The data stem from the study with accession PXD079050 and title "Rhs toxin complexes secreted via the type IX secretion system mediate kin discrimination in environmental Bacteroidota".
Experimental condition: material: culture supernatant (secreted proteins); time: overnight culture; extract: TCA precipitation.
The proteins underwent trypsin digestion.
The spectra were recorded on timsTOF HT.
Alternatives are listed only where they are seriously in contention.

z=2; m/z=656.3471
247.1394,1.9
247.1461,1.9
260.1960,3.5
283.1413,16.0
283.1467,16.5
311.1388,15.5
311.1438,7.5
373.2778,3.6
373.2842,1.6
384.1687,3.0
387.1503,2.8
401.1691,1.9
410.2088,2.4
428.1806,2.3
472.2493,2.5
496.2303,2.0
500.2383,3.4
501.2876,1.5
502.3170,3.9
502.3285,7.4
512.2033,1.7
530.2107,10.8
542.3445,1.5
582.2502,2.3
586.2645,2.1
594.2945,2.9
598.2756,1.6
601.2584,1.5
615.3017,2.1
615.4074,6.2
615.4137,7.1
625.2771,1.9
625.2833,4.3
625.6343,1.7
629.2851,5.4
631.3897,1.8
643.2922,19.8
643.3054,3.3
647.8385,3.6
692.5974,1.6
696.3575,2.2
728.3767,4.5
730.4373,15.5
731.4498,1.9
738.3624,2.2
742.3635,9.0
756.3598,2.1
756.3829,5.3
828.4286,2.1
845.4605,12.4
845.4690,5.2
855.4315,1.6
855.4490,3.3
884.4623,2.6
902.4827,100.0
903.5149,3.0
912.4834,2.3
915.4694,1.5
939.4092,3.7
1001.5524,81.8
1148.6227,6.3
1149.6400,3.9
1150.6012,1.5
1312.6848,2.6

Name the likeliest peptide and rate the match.
YFVGDDLELLK
Confidence: near certain

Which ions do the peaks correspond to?
247.1461 int. FV, 260.1960 y2+, 283.1467 a2+, 311.1388 b2+, 373.2778 y3+, 387.1503 int. VGDD, 401.1691 int. GDDL, 410.2088 b3+, 501.2876 y9++, 502.3285 y4+, 582.2502 b5+, 615.4074 y5+, 647.8385 prec-NH3++, 730.4373 y6+, 828.4286 y7-NH3+, 845.4605 y7+, 884.4623 y8-H2O+, 902.4827 y8+, 939.4092 b8+, 1001.5524 y9+, 1148.6227 y10+

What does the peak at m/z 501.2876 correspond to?
You are looking at y9++ at m/z 501.2876, which corresponds to the last 9 residues (VGDDLELLK), charge 2+.

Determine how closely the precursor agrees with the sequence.
The error is +2.9 ppm, given a calculated m/z of 656.3452.

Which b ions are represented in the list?
b2, b3, b5 and b8.